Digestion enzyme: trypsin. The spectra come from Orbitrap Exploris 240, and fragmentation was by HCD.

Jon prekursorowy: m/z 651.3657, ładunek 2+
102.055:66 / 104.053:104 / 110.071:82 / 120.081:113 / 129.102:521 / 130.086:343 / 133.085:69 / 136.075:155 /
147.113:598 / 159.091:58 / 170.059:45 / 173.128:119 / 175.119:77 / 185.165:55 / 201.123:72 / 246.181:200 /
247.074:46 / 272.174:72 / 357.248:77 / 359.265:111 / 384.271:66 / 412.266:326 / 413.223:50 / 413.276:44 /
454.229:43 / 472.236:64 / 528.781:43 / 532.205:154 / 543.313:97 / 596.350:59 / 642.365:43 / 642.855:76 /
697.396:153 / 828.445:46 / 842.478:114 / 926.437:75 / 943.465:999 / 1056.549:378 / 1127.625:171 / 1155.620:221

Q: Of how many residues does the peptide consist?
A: The peptide has 12 residues.

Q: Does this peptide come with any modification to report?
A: No modifications to list.

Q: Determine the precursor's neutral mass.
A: 1300.717 Da [(m/z − 1.00728) × 2].

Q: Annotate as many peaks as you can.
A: 943.465 b9, 147.113 y1, 129.102 y1-18, 1056.549 b10, 130.086 y1-17, 412.266 b4, 1155.620 b11, 246.181 y2, 1127.625 a11, 532.205 internal PSTMD, 697.396 b7, 359.265 y3, 104.053 M immonium, 642.855 precursor-17(2+), 926.437 b9-17, 384.271 a4, 472.236 b9(2+), 596.350 b6, 247.074 internal MD, 828.445 b8, 642.365 precursor-18(2+), 528.781 b10(2+)

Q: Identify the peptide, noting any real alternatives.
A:
- RVGVPSTMDLVK: secure, 99%

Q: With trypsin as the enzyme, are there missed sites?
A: 1 missed: after R1.

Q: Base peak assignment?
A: The ion observed at m/z 943.465 is b9. It represents the first 9 residues (RVGVPSTMD), charge 1+.

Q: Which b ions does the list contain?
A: b4, b6, b7, b8, b9, b10 and b11.

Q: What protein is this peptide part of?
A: ATP-dependent RNA helicase DDX50 (DDX50, Q9BQ39), residues 513 to 524.